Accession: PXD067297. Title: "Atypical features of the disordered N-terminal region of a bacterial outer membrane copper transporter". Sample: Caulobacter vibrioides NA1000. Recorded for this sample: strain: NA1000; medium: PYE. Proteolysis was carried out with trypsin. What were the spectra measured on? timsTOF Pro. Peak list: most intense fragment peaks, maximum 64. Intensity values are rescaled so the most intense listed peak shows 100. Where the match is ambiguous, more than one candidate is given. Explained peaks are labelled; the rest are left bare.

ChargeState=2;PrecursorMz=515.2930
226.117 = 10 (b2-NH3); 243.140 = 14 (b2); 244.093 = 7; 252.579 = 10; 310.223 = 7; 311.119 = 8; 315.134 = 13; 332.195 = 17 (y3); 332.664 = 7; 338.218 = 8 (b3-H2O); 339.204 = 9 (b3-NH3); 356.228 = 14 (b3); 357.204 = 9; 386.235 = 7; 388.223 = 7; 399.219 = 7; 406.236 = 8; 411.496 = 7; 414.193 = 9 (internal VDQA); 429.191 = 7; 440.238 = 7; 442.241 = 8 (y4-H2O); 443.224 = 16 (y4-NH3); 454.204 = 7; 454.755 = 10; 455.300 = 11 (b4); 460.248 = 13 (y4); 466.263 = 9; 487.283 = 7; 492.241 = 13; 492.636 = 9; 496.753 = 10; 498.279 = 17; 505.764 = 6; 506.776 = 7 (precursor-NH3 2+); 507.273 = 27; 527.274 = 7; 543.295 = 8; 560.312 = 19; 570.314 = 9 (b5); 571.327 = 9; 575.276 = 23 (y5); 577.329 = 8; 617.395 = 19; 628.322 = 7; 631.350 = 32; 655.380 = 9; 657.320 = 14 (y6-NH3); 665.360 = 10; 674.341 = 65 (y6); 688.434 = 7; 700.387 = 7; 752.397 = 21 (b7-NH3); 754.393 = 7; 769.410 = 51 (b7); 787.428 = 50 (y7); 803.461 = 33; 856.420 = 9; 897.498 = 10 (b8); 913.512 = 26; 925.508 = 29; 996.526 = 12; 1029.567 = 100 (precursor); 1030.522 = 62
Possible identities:
1. NKLVDQAKN (confidence 0.90)
Modified residues: none | Elemental formula: C43H76N14O15 | Calculated monoisotopic mass: 1028.5615 Da | Precursor error: +9.7 ppm | Explained intensity: 47% | Protein: Ketol-acid reductoisomerase (NADP(+)) (ilvC, B8GXW2) | Species: Caulobacter vibrioides | Measured neutral mass: 1028.571 Da | Order not fixed by the main ion series: N1-K2